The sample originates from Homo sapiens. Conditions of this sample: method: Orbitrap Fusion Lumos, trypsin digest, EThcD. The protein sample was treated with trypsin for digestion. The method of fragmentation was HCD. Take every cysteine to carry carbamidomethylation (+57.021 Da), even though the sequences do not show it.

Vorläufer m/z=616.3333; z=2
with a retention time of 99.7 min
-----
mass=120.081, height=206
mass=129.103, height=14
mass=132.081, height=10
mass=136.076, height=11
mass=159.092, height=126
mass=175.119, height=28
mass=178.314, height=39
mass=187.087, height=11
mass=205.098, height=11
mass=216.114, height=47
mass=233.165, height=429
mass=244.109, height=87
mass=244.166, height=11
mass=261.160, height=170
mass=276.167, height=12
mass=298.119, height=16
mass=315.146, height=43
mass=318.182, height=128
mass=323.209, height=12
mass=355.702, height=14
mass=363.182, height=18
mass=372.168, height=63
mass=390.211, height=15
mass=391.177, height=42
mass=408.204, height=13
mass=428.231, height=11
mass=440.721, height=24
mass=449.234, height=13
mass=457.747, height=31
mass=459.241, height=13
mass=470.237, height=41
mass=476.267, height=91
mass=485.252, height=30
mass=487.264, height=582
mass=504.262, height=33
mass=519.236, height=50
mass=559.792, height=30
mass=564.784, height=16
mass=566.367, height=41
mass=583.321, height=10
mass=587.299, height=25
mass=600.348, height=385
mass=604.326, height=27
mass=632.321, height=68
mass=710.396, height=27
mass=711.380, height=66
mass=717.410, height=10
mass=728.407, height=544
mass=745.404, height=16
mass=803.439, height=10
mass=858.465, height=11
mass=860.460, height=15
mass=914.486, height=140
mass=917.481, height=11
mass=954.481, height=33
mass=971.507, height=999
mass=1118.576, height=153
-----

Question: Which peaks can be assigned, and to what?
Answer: 120.081 = immonium F, 159.092 = immonium W, 175.119 = y1, 205.098 = FG internal, 216.114 = GW-CO internal, 233.165 = a2, 244.109 = GW internal, 261.160 = b2, 276.167 = y2, 315.146 = WQ internal, 318.182 = b3, 355.702 = y6-H2O++, 372.168 = GWQ internal, 390.211 = y3, 391.177 = FGW internal, 428.231 = WQL internal, 449.234 = y7-NH3++, 457.747 = y7++, 470.237 = y4-NH3, 476.267 = a4, 485.252 = GWQL internal, 487.264 = y4, 504.262 = b4, 519.236 = FGWQ internal, 559.792 = y9++, 583.321 = y5-NH3, 600.348 = y5, 604.326 = a5, 632.321 = b5, 710.396 = y6-H2O, 711.380 = y6-NH3, 717.410 = a6, 728.407 = y6, 745.404 = b6, 914.486 = y7, 954.481 = y8-NH3, 971.507 = y8, 1118.576 = y9

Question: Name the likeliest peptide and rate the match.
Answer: IFGWQLPNTR
Confidence: firm, 99%